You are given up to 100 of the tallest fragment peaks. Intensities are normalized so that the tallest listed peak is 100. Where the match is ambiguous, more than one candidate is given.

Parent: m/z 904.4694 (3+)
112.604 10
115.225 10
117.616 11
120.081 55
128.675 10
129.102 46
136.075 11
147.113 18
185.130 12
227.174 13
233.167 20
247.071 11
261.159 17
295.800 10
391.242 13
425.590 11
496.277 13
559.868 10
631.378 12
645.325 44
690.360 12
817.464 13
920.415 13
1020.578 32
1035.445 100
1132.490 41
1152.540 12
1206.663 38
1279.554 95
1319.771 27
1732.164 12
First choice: RYQELDDDPFILSVFELLENKK
Confidence: fairly confident, 90%
Mods: none
Theoretical neutral mass: 2710.3854 Da
Intensity explained: 73%
Backbone bonds with an ion: 10 of 21
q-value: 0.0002
From protein: Immunity protein WapI (wapI, Q07836)
Position in protein: 17-38
Order taken from the database: R1-L5, S13-V14, F15-L17, L18-K21
Interpreted peaks: y1 +K 147.113 | y5 631.378 | y8 +FEL 1020.578 | y10 +SV 1206.663 | y11 +L 1319.771 | b5 690.360 | b7 +DD 920.415 | b8 +D 1035.445 | b9 +P 1132.490 | b10 +F 1279.554 | y1-H2O 129.102 | IL internal 227.174 | FI-CO internal 233.167 | FI internal 261.159 | immonium F 120.081 | immonium Y 136.075

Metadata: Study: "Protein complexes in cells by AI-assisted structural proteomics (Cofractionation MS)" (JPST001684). Organism: Bacillus subtilis subsp. subtilis str. 168. Recorded for this sample: strain: 168. Enzyme: trypsin. Run on Q Exactive.